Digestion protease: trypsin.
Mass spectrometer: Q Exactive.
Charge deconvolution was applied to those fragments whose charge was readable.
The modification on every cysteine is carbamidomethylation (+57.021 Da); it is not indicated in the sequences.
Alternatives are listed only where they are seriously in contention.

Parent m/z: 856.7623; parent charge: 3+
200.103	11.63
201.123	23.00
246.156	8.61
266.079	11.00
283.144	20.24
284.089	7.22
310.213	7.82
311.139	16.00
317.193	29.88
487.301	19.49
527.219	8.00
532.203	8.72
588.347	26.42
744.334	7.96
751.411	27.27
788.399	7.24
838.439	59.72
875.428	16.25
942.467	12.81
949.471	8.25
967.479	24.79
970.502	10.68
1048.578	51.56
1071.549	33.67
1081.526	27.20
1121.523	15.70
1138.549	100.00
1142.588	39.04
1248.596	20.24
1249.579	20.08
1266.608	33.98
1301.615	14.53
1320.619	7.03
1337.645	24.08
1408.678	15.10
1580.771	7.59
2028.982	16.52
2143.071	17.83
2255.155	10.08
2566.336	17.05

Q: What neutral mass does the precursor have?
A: 2567.265 Da, the result of (m/z minus 1.00728) times 3.

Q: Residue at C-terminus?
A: Arginine, R.

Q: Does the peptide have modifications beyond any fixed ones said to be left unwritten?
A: Nope.

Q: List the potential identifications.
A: TVGSSMAQLLTAAAQGNESYTGIAAR
Match probability: 0.99
Runners-up: none close

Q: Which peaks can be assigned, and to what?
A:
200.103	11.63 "int. AQ"
201.123	23.00 "b2"
246.156	8.61 "y2"
266.079	11.00 "?"
283.144	20.24 "?"
284.089	7.22 "?"
310.213	7.82 "?"
311.139	16.00 "?"
317.193	29.88 "y3"
487.301	19.49 "y5"
527.219	8.00 "?"
532.203	8.72 "?"
588.347	26.42 "y6"
744.334	7.96 "b8-H2O"
751.411	27.27 "y7"
788.399	7.24 "?"
838.439	59.72 "y8"
875.428	16.25 "b9"
942.467	12.81 "?"
949.471	8.25 "y9-H2O"
967.479	24.79 "y9"
970.502	10.68 "b10-H2O"
1048.578	51.56 "?"
1071.549	33.67 "b11-H2O"
1081.526	27.20 "y10"
1121.523	15.70 "y11-NH3"
1138.549	100.00 "y11"
1142.588	39.04 "b12-H2O"
1248.596	20.24 "y12-H2O"
1249.579	20.08 "y12-NH3"
1266.608	33.98 "y12"
1301.615	14.53 "?"
1320.619	7.03 "y13-NH3"
1337.645	24.08 "y13"
1408.678	15.10 "y14"
1580.771	7.59 "y16"
2028.982	16.52 "?"
2143.071	17.83 "?"
2255.155	10.08 "?"
2566.336	17.05 "?"